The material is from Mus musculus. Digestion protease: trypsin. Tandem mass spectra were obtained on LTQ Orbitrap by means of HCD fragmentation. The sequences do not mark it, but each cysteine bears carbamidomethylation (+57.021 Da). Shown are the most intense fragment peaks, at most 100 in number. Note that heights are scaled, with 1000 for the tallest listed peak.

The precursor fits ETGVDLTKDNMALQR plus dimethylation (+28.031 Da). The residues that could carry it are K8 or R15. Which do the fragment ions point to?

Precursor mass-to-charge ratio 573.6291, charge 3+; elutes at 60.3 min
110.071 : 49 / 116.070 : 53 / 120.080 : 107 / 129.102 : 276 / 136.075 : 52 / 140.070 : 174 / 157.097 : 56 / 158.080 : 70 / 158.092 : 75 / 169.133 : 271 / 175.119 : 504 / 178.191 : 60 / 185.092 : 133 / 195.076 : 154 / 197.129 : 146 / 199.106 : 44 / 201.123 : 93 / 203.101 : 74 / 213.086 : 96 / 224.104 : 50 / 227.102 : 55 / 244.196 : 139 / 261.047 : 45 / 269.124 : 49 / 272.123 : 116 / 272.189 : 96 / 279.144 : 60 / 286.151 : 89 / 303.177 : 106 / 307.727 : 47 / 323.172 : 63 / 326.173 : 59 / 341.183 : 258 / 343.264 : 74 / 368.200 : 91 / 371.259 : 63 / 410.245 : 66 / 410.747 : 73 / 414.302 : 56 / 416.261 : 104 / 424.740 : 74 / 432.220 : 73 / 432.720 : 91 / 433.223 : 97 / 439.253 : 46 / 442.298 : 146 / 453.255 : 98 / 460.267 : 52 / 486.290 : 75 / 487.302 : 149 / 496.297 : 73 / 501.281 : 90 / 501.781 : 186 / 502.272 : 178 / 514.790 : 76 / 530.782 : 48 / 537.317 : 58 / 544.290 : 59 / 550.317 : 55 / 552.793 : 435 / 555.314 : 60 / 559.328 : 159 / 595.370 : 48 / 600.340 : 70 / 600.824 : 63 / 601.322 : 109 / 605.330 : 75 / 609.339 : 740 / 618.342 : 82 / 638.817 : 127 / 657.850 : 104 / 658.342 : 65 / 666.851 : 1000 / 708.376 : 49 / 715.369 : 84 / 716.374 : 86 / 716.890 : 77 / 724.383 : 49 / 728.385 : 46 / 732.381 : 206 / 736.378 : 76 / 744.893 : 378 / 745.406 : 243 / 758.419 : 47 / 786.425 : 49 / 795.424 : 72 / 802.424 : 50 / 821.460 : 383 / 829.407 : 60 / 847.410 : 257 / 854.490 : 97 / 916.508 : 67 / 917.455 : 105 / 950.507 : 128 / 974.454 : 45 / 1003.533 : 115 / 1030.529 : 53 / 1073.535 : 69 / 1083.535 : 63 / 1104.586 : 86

On the basis of y1 at 175.119, y6 at 732.381 and y7 at 847.410, the site that fits is K8, not R15. So it is K8: ETGVDLTK(me2)DNMALQR.

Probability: 0.90
Peak assignments:
internal GV-CO	129.102
internal GV	157.097
y1-NH3	158.092
y1	175.119
a2	203.101
b2-H2O	213.086
internal GVD	272.123
y2-NH3	286.151
y2	303.177
y3	416.261
internal DLTK(me2)	486.290
y4	487.302
y8²⁺	502.272
y9-NH3²⁺	544.290
y9²⁺	552.793
y10-H2O²⁺	600.340
y10-NH3²⁺	600.824
y5-NH3	601.322
y10²⁺	609.339
y5	618.342
y11-H2O²⁺	657.850
y11-NH3²⁺	658.342
y11²⁺	666.851
y12²⁺	716.374
y6	732.381
y13-NH3²⁺	736.378
y13²⁺	744.893
y14-H2O²⁺	786.425
y14²⁺	795.424
y7-H2O	829.407
y7	847.410
y8	1003.533
b10-H2O	1083.535
y9	1104.586